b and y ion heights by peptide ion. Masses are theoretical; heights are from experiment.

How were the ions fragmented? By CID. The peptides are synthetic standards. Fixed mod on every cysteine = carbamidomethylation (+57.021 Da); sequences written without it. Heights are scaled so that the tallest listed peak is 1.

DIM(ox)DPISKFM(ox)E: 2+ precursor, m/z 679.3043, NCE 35
```text
229.118[0.03] <b2>
295.096[0.14] <y2>
329.149[0.01] <y5++>
376.154[0.11] <b3>
385.691[0.01] <y6++>
434.218[0.01] <y7++>
442.164[0.11] <y3>
458.726[0.02] <b8++>
491.181[0.22] <b4>
491.731[0.08] <y8++>
532.260[0.14] <b9++>
565.249[0.46] <y9++>
570.259[0.15] <y4>
588.233[0.07] <b5>
605.778[1.00] <b10++>
621.791[0.12] <y10++>
657.291[0.60] <y5>
701.317[0.15] <b6>
770.375[0.07] <y6>
788.349[0.14] <b7>
867.428[0.36] <y7>
916.444[0.12] <b8>
982.455[0.23] <y8>
1063.513[0.27] <b9>
1129.490[0.02] <y9>
1210.548[0.05] <b10>
```

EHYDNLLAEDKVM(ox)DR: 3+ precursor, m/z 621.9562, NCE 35
```text
267.109[0.08] <b2>
332.676[0.12] <y5++>
390.189[0.08] <y6++>
430.172[0.02] <b3>
490.229[0.10] <y8++>
536.250[0.08] <y4>
546.771[0.04] <y9++>
600.762[0.12] <b10++>
603.313[0.08] <y10++>
660.335[0.06] <y11++>
664.345[0.02] <y5>
717.848[0.25] <y12++>
779.372[0.02] <y6>
799.380[1.00] <y13++>
845.375[0.06] <b14++>
867.909[0.04] <y14++>
908.414[0.04] <y7>
```

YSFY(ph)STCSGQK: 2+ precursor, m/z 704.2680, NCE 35
```text
251.103[0.03] <b2>
332.193[0.04] <y3>
398.171[0.02] <b3>
419.225[0.08] <y4>
579.255[1.00] <y5>
622.736[0.22] <y10++>
641.201[0.25] <b4>
680.303[0.15] <y6>
728.233[0.01] <b5>
767.335[0.41] <y7>
829.280[0.02] <b6>
989.311[0.02] <b7>
1010.365[0.31] <y8>
1076.343[0.01] <b8>
1133.365[0.01] <b9>
1157.433[0.17] <y9>
1244.465[0.05] <y10>
1261.423[0.06] <b10>
```

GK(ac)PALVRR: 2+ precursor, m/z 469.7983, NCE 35
```text
175.119[0.16] <y1>
228.134[0.18] <b2>
272.190[0.01] <y4++>
307.708[0.01] <y5++>
331.220[0.02] <y2>
356.235[1.00] <y6++>
396.224[0.03] <b4>
430.288[0.06] <y3>
441.288[0.09] <y7++>
509.308[0.03] <b5>
543.373[0.05] <y4>
608.377[0.02] <b6>
614.410[0.03] <y5>
711.462[0.40] <y6>
764.478[0.23] <b7>
```

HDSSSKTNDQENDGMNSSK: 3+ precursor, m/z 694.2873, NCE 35
```text
234.145[0.05] <y2>
253.093[0.25] <b2>
321.177[0.08] <y3>
321.646[0.04] <b6++>
340.125[0.01] <b3>
426.679[0.02] <y8++>
427.157[0.07] <b4>
429.191[0.05] <b8++>
435.220[0.09] <y4>
486.704[0.50] <b9++>
514.189[0.05] <b5>
550.734[0.02] <b10++>
555.230[0.04] <y10++>
566.260[0.03] <y5>
615.255[0.08] <b11++>
623.282[0.58] <y6>
642.284[0.11] <b6>
669.765[0.05] <y12++>
672.277[0.14] <b12++>
720.289[0.14] <y13++>
729.790[0.32] <b13++>
738.309[0.13] <y7>
743.332[0.02] <b7>
784.336[0.04] <y14++>
823.821[0.05] <b15++>
827.852[0.10] <y15++>
852.352[0.37] <y8>
857.375[0.03] <b8>
871.368[0.20] <y16++>
880.842[0.07] <b16++>
914.884[1.00] <y17++>
924.358[0.06] <b17++>
967.875[0.04] <b18++>
972.402[0.80] <b9>
981.394[0.24] <y9>
1100.460[0.02] <b10>
1109.453[0.28] <y10>
1224.480[0.05] <y11>
1338.523[0.02] <y12>
1439.570[0.02] <y13>
```

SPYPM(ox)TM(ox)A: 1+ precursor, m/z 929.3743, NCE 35
```text
338.138[0.03] <y3>
485.173[0.02] <y4>
582.226[1.00] <y5>
592.244[0.06] <b5>
693.291[0.07] <b6>
745.290[0.30] <y6>
840.327[0.05] <b7>
842.342[0.03] <y7>
```

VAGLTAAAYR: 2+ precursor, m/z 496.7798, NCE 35
```text
171.113[0.14] <b2>
175.119[0.04] <y1>
228.134[0.20] <b3>
326.674[0.02] <y6++>
338.182[0.15] <y2>
341.218[0.26] <b4>
383.216[0.06] <y7++>
409.219[0.20] <y3>
411.727[0.04] <y8++>
442.266[0.14] <b5>
447.246[0.05] <y9++>
480.257[0.38] <y4>
513.303[0.11] <b6>
551.294[0.46] <y5>
584.340[0.08] <b7>
652.341[1.00] <y6>
655.377[0.06] <b8>
765.425[0.06] <y7>
818.441[0.03] <b9>
822.447[0.52] <y8>
893.484[0.06] <y9>
```

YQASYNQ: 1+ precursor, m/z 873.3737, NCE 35
```text
261.119[0.11] <y2>
292.129[0.14] <b2>
363.166[0.09] <b3>
424.183[0.09] <y3>
450.198[0.23] <b4>
511.215[0.17] <y4>
582.252[1.00] <y5>
613.262[0.57] <b5>
710.310[0.60] <y6>
727.305[0.79] <b6>
```

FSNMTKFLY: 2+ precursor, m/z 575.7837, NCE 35
```text
182.081[0.33] <y1>
235.108[0.08] <b2>
295.165[0.12] <y2>
349.151[0.08] <b3>
428.705[0.04] <b7++>
442.234[0.09] <y3>
458.733[0.06] <y7++>
480.191[0.08] <b4>
485.247[0.25] <b8++>
502.250[0.03] <y8++>
570.329[0.03] <y4>
581.239[0.06] <b5>
671.376[0.33] <y5>
709.334[0.09] <b6>
802.417[0.10] <y6>
856.402[0.21] <b7>
916.460[0.23] <y7>
969.486[1.00] <b8>
1003.492[0.04] <y8>
```

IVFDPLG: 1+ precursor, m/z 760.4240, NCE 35
```text
286.176[0.81] <y3>
360.228[0.04] <b3>
401.203[0.29] <y4>
475.255[0.55] <b4>
548.271[0.44] <y5>
572.308[0.22] <b5>
647.340[0.03] <y6>
685.392[1.00] <b6>
```

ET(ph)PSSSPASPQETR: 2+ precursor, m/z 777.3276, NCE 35
```text
276.167[0.06] <y2>
311.064[0.03] <b2>
405.209[0.05] <y3>
495.149[0.02] <b4>
533.268[0.02] <y4>
622.299[0.86] <y12++>
630.321[0.78] <y5>
669.213[0.03] <b6>
717.353[0.36] <y6>
788.390[0.04] <y7>
837.303[0.01] <b8>
885.442[1.00] <y8>
924.335[0.03] <b9>
972.474[0.33] <y9>
1059.506[0.10] <y10>
1146.539[0.01] <y11>
1149.446[0.02] <b11>
1243.591[0.06] <y12>
1278.489[0.02] <b12>
```

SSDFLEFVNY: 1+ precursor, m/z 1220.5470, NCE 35
```text
437.167[0.01] <b4>
542.261[0.05] <y4>
550.251[0.04] <b5>
671.304[0.05] <y5>
679.293[0.13] <b6>
784.388[0.03] <y6>
826.362[0.38] <b7>
925.430[1.00] <b8>
931.456[0.02] <y7>
1039.473[0.35] <b9>
```